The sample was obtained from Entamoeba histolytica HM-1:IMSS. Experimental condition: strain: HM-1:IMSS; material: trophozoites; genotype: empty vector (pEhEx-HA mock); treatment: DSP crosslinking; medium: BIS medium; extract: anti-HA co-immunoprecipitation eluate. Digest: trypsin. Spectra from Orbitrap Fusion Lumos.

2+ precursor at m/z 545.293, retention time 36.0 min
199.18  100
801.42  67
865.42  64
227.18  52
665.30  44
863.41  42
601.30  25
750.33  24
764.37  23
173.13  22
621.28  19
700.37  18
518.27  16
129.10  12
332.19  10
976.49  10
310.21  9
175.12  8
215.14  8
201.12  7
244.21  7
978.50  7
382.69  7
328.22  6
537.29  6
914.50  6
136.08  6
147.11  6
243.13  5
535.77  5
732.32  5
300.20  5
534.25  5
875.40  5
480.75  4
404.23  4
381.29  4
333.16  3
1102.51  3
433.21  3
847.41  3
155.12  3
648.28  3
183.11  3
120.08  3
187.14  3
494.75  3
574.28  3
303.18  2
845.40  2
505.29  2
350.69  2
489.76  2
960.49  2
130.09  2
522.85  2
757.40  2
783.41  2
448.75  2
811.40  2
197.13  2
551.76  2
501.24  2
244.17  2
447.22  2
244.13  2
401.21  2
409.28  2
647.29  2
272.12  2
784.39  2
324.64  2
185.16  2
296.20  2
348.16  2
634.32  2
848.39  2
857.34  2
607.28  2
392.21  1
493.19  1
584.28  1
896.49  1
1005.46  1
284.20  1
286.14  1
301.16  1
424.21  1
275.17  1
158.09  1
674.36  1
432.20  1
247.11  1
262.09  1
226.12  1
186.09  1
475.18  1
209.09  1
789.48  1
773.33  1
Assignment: ILIESSDGQK [confident]
Mods: none; Calculated mass: 1088.5714 Da; Share of listed intensity explained: 37%; Bonds covered: 9 of 9; From protein: Uncharacterized protein (EHI_049950, C4LUJ3); Organism: Entamoeba histolytica; Order not fixed by the main ion series: none
Ions assigned:
y1-H2O: 129.10
y1-NH3: 130.09
y1: 147.11
a2: 199.18
b2: 227.18
y2: 275.17
y3: 332.19
y8^2: 432.20
y4: 447.22
y5: 534.25
y6: 621.28
y7-H2O: 732.32
y7: 750.33
y8-H2O: 845.40
y8: 863.41
y9: 976.49